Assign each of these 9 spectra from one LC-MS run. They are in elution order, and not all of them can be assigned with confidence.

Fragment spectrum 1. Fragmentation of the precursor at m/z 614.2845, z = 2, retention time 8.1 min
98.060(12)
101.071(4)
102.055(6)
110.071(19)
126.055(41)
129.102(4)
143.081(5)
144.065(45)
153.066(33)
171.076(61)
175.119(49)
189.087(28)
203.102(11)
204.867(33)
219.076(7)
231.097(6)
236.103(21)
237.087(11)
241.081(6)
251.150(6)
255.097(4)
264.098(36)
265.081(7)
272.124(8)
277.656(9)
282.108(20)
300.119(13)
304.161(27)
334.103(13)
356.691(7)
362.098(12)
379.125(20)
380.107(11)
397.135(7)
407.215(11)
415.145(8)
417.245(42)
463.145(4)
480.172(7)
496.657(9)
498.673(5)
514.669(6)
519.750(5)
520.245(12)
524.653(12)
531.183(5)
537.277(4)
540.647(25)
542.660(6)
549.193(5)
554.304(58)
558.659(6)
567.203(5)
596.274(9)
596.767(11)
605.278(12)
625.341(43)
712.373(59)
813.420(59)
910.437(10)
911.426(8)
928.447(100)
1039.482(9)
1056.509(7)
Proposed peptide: [+42.0106]-EQDTSAHLER, probability 85% or anything else, probability 15%
Mods: acetylation on the N-terminus | Calculated mass: 1226.5527 Da | Share of listed intensity explained: 64%
Explained peaks:
175.119 y1
304.161 y2
417.245 y3
554.304 y4
625.341 y5
712.373 y6
356.691 y6^2
813.420 y7
407.215 y7^2
928.447 y8
1056.509 y9
300.119 b2
415.145 b3
537.277 y4-NH3
910.437 y8-H2O
911.426 y8-NH3
1039.482 y9-NH3
519.750 y9-H2O^2
520.245 y9-NH3^2
282.108 b2-H2O
397.135 b3-H2O
144.065 a1
272.124 a2
605.278 precursor-H2O^2
171.076 int(TS-H2O)
189.087 int(TS)
251.150 int(HL)
101.071 immonium Q
102.055 immonium E
110.071 immonium H

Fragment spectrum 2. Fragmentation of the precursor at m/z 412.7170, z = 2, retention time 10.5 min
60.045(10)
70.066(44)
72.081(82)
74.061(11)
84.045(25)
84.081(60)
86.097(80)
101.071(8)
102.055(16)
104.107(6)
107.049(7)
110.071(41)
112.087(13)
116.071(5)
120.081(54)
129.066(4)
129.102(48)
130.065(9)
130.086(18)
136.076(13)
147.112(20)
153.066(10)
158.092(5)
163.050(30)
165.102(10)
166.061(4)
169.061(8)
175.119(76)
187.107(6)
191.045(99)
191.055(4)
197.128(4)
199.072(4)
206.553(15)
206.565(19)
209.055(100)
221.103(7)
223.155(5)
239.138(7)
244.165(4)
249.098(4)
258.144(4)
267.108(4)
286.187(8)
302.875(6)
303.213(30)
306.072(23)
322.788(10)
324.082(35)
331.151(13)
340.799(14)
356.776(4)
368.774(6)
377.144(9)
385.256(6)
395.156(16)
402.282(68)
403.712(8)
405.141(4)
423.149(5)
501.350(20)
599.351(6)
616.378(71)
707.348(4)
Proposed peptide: EGDVVKR and a sodium ion in place of a proton (+21.982 Da), position not fixed by the fragments, probability 90%
Explained peaks:
175.119 y1
303.213 y2
402.282 y3
501.350 y4
616.378 y5
209.055 b2
324.082 b3
423.149 b4
158.092 y1-NH3
286.187 y2-NH3
385.256 y3-NH3
599.351 y5-NH3
191.045 b2-H2O
306.072 b3-H2O
405.141 b4-H2O
395.156 a4
403.712 precursor-H2O^2
72.081 immonium V
84.081 immonium K-NH3
112.087 immonium R-NH3

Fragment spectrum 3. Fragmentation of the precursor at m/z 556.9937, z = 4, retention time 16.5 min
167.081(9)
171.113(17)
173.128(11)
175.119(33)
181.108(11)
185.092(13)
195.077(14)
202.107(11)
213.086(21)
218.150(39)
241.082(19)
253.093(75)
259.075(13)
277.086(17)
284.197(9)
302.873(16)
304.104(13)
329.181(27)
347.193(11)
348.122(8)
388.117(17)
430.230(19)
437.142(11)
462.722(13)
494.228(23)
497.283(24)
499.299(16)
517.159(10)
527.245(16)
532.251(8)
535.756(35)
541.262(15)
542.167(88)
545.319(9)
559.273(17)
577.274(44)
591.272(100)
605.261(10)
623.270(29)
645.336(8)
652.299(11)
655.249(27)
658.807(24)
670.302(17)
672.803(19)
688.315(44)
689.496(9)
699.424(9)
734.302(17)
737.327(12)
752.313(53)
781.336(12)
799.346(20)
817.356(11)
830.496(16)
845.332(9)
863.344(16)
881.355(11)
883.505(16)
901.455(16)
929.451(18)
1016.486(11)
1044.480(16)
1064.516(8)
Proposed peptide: HDC[+71.0371]DLLREQYEEEM[+15.9949]EAK, probability 75% or anything else, probability 25%
Explained peaks:
218.150 y2
347.193 y3
494.228 y4
623.270 y5
752.313 y6
881.355 y7
253.093 b2
542.167 b4
655.249 b5
462.722 b7^2
527.245 b8^2
591.272 b9^2
672.803 b10^2
737.327 b11^2
329.181 y3-H2O
430.230 y4-CH4SO
559.273 y5-CH4SO
605.261 y5-H2O
688.315 y6-CH4SO
734.302 y6-H2O
817.356 y7-CH4SO
863.344 y7-H2O
259.075 int(EM[+15.9949]-H2O)
277.086 int(EM[+15.9949])
348.122 int(M[+15.9949]EA)
577.274 int(REQY)

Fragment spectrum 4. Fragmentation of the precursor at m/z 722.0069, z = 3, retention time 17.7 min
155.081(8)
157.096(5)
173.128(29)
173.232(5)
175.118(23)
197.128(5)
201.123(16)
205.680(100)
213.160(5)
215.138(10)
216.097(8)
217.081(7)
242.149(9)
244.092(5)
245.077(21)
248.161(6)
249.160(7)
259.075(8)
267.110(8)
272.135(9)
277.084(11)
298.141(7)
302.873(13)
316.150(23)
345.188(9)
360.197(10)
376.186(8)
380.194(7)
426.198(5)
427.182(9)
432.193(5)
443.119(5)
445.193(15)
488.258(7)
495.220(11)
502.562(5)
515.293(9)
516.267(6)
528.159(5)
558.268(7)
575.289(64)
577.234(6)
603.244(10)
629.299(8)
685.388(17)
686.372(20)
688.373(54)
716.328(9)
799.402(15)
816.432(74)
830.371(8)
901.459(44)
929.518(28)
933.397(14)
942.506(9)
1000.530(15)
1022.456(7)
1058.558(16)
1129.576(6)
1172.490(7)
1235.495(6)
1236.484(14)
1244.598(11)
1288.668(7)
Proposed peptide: [+42.0106]-KMEGDLNEM[+15.9949]EIQLSQANR, probability 70% or anything else, probability 30%
Explained peaks:
175.118 y1
360.197 y3
488.258 y4
575.289 y5
688.373 y6
816.432 y7
929.518 y8
1058.558 y9
603.244 b5
716.328 b6
830.371 b7
1235.495 b10
272.135 y2-NH3
558.268 y5-NH3
799.402 y7-NH3

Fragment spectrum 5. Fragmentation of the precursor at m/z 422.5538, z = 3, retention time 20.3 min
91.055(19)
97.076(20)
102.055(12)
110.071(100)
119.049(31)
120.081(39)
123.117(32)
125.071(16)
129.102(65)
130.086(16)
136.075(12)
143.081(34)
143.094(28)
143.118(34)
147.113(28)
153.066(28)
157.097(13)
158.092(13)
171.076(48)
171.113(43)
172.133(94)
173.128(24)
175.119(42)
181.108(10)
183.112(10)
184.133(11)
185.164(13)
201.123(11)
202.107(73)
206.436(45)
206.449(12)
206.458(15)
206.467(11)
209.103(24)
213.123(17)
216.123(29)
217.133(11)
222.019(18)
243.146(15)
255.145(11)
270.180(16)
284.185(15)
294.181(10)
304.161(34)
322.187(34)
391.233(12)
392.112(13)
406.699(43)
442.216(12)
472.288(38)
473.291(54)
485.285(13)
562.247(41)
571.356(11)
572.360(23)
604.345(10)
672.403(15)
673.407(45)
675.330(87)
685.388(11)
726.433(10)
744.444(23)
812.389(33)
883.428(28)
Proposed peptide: [+42.0106]-AGVLAHLEEER, probability 80% or anything else, probability 20%
Explained peaks:
175.119 y1
304.161 y2
562.247 y4
675.330 y5
812.389 y6
406.699 y6^2
883.428 y7
442.216 y7^2
171.076 b2
158.092 y1-NH3
153.066 b2-H2O
143.081 a2
270.180 int(GVL)
322.187 int(LAH)
102.055 immonium E
110.071 immonium H

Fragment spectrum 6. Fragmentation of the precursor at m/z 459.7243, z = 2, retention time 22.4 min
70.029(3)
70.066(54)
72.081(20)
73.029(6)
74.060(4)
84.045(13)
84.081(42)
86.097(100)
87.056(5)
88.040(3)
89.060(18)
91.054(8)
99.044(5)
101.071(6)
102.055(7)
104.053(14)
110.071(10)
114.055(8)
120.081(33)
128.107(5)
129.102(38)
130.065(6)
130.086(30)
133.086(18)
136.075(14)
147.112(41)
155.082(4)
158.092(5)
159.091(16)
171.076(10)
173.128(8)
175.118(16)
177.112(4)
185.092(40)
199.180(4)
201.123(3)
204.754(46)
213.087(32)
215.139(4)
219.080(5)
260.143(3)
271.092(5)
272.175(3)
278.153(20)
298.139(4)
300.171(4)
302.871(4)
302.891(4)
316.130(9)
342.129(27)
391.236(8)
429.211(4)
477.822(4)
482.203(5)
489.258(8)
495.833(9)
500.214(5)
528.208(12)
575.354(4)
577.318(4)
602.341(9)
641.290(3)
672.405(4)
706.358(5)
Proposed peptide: [+26.0157]-ADEWLMK, probability 85% or anything else, probability 15%
Mods: an acetaldehyde adduct on the N-terminus | Calculated mass: 917.4317 Da | Share of listed intensity explained: 62%
Explained peaks:
147.112 y1
278.153 y2
391.236 y3
577.318 y4
706.358 y5
213.087 b2
342.129 b3
528.208 b4
641.290 b5
129.102 y1-H2O
130.086 y1-NH3
260.143 y2-H2O
70.066 a1
185.092 a2
500.214 a4
272.175 int(WL-CO)
300.171 int(WL)
316.130 int(EW)
429.211 int(EWL)
84.045 immonium E-H2O
84.081 immonium K-NH3
86.097 immonium L/I
88.040 immonium D
102.055 immonium E
104.053 immonium M
159.091 immonium W

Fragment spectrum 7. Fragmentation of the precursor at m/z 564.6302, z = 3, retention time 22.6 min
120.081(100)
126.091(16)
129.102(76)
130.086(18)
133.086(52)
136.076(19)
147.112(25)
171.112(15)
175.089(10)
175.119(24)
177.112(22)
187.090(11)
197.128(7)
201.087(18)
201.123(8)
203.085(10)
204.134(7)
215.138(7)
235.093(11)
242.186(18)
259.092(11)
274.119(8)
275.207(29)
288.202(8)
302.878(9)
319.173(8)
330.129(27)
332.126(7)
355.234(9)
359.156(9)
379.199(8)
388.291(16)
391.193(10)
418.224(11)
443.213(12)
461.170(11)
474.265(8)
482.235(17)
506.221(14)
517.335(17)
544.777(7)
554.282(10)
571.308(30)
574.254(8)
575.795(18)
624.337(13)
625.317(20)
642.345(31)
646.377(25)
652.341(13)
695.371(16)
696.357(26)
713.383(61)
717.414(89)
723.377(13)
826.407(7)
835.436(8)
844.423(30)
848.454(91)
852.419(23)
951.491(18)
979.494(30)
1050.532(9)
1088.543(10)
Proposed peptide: [+42.0106]-KAITDAAMMAEELKK, probability 90%
Mods: acetylation on the N-terminus | Calculated mass: 1690.8634 Da | Share of listed intensity explained: 63%
Explained peaks:
147.112 y1
275.207 y2
388.291 y3
517.335 y4
646.377 y5
717.414 y6
848.454 y7
979.494 y8
1050.532 y9
171.112 b1
355.234 b3
571.308 b5
642.345 b6
713.383 b7
844.423 b8
129.102 y1-H2O
130.086 y1-NH3
554.282 b5-NH3
624.337 b6-H2O
625.317 b6-NH3
695.371 b7-H2O
696.357 b7-NH3
826.407 b8-H2O
175.089 int(AM-CO)
197.128 int(IT-H2O)
201.087 int(AE)
203.085 int(AM)
215.138 int(IT)
242.186 int(LK)
259.092 int(EE)
330.129 int(AEE)
332.126 int(MAE)
359.156 int(TDAA)
443.213 int(AEEL)
461.170 int(MAEE)

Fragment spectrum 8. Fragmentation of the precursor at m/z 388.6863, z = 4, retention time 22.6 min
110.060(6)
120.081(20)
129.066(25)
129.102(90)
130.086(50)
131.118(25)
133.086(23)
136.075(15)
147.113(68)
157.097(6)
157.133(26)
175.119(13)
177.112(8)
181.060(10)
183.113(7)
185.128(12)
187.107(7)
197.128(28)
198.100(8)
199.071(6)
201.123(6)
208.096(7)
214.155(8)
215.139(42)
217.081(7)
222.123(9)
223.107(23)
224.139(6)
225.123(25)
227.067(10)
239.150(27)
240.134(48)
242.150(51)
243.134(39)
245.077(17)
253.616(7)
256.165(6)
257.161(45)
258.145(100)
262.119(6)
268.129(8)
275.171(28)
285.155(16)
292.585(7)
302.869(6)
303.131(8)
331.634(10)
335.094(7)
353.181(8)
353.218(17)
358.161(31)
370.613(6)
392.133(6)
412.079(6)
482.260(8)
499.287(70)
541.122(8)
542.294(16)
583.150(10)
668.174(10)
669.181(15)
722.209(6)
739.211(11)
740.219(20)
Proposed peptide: IEDEQALALQLQK + an iron(III) ion in place of three protons (+52.911 Da) (site open), probability 90%
Explained peaks:
147.113 y1
275.171 y2
243.134 b2
358.161 b3
668.174 b5
739.211 b6
129.102 y1-H2O
130.086 y1-NH3
257.161 y2-H2O
258.145 y2-NH3
499.287 y4-NH3
225.123 b2-H2O
215.139 a2
256.165 int(ALA)

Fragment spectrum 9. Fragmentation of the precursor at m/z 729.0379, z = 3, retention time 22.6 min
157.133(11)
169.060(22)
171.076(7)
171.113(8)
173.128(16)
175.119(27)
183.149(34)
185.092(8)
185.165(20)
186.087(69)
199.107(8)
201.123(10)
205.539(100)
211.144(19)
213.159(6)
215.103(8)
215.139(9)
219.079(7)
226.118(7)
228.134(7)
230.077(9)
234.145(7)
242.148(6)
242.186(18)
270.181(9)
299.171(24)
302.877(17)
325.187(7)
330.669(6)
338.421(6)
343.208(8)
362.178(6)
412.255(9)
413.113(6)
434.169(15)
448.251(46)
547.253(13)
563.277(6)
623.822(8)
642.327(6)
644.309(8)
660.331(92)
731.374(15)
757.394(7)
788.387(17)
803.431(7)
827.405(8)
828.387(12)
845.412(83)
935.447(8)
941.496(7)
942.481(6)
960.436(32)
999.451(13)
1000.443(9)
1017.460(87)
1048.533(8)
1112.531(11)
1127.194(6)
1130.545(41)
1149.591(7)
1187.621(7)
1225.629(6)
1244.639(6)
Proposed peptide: GQILTM[+15.9949]ANPIIGN[+0.9840]GGAPDTTAR, probability 95%
Mods: oxidation on M6 and deamidation on N13 | Calculated mass: 2184.0845 Da | Share of listed intensity explained: 58%
Explained peaks:
175.119 y1
448.251 y4
563.277 y5
330.669 y6^2
788.387 y8
960.436 y10
1017.460 y11
1130.545 y12
186.087 b2
299.171 b3
412.255 b4
731.374 b7
845.412 b8
999.451 y11-H2O
1112.531 y12-H2O
935.447 y19-NH3^2
169.060 b2-NH3
642.327 b6-H2O
827.405 b8-H2O
828.387 b8-NH3
171.113 int(IG)
183.149 int(PI-CO)
211.144 int(PI)
215.139 int(LT)
219.079 int(M[+15.9949]A)
226.118 int(GAP)
230.077 int(GN[+0.9840]G)
242.148 int(QI)
325.187 int(NPI)
434.169 int(TM[+15.9949]AN)

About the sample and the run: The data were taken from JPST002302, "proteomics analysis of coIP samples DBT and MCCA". Sampled organism(s): Mus musculus. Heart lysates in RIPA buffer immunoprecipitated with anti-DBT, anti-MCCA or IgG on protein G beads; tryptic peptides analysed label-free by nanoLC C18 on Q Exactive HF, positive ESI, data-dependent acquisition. Recorded for this sample: genotype: wild type; treatment: IgG control pull-down. The proteins were cleaved with trypsin. Precursors were fragmented using HCD.